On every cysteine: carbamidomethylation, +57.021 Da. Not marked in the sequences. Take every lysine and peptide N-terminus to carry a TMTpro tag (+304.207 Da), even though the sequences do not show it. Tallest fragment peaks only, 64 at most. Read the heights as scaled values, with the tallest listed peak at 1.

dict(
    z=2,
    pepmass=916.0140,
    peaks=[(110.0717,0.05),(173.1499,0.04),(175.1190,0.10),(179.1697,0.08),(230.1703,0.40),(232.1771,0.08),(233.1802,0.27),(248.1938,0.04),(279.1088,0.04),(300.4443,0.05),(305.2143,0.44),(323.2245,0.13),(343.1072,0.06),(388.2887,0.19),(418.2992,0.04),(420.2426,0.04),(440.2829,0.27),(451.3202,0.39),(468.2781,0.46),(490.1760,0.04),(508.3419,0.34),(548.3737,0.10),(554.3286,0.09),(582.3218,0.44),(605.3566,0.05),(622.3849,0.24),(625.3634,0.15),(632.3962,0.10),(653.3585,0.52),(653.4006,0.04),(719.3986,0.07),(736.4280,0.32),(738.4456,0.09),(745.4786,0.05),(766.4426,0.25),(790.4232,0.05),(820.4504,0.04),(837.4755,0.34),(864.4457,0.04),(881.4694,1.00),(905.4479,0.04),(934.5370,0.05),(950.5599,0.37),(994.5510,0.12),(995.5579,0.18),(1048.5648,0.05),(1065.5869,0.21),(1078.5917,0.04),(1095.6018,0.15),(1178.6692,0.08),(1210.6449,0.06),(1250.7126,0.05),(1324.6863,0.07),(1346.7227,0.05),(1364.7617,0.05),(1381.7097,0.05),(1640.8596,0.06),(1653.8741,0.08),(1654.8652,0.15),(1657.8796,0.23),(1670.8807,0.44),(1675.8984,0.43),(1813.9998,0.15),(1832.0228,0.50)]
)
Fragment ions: 881.47 = b5; 653.36 = b3; 468.28 = b1; 305.21 = cleaved tag; 582.32 = b2; 451.32 = y1; 950.56 = y6; 508.34 = y2; 837.48 = y5; 736.43 = y4; 440.28 = a1; 766.44 = b4; 622.38 = y3; 1065.59 = y7; 625.36 = y9^2+; 1095.60 = b7; 994.55 = b6; 738.45 = a4; 554.33 = a2; 1178.67 = y8; 719.40 = y4-NH3; 1346.72 = y10-NH3; 1048.56 = y7-NH3; 605.36 = y3-NH3; 820.45 = y5-NH3; 864.45 = b5-NH3
Call: YNALDLTNNGK (firm)
Modifications: only the fixed ones | Formula: C68[13C]14H133N17[15N]4O25 | Precursor error: +0.1 ppm | Share of listed intensity explained: 59% | Backbone bonds with an ion: 10 of 10 | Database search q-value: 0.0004 | From protein: Apolipoprotein B-100 (APOB, P04114) | Protein positions: 1803-1813 | Precursor neutral mass: 1830.013 Da

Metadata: Sample from Homo sapiens. The digest was prepared with trypsin. MS used: Q Exactive HF-X. The software merged each recognised isotope cluster into one peak at charge 1.